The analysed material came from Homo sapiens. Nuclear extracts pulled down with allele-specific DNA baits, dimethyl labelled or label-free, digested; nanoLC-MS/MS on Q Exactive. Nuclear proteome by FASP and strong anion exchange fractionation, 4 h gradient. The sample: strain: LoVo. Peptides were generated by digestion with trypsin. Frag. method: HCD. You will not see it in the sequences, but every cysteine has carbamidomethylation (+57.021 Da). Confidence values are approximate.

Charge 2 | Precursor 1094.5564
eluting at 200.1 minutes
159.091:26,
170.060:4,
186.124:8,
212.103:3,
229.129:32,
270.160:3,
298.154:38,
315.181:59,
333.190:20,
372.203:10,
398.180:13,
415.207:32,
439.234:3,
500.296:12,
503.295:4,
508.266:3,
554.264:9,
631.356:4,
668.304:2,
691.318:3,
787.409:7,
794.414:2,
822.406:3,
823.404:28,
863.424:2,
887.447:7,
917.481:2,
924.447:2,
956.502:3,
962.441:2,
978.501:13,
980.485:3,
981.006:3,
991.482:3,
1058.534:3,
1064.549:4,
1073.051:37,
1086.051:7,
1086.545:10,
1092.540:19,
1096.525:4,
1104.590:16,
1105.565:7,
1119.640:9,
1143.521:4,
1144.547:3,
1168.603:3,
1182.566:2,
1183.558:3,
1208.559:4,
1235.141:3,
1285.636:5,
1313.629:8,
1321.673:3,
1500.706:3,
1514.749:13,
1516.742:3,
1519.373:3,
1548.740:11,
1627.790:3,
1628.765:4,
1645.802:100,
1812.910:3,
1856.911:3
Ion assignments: 333.190 -> y2 +WK | 503.295 -> y4 +GI | 631.356 -> y5 +Q | 794.414 -> y6 +Y | 978.501 -> y8 +PS | 1092.540 -> y9 +N | 1548.740 -> y13 | 1645.802 -> y14 +P | 823.404 -> y14++ | 887.447 -> y15++ +K | 980.485 -> y16++ +W | 229.129 -> b2 +(+43.01)-GK | 415.207 -> b3 +W | 315.181 -> y2-H2O | 1627.790 -> y14-H2O | 1628.765 -> y14-NH3 | 212.103 -> b2-NH3 | 398.180 -> b3-NH3 | 1086.051 -> prec-NH3++ | 439.234 -> internal PPMI | 554.264 -> internal PPMID | 668.304 -> internal PPMIDN | 159.091 -> immonium W | 1086.545 -> prec-NH3++ isotope
Sequence: (+43.01)-GKWKPPMIDNPSYQGIWK
Estimated probability: 0.99
Other candidates: nothing close
PTMs: carbamylation on the N-terminus
Formula: C102H150N26O26S
Bond coverage: 10 of 17
Source protein: Calnexin (CANX, P27824)
Taxon: Homo sapiens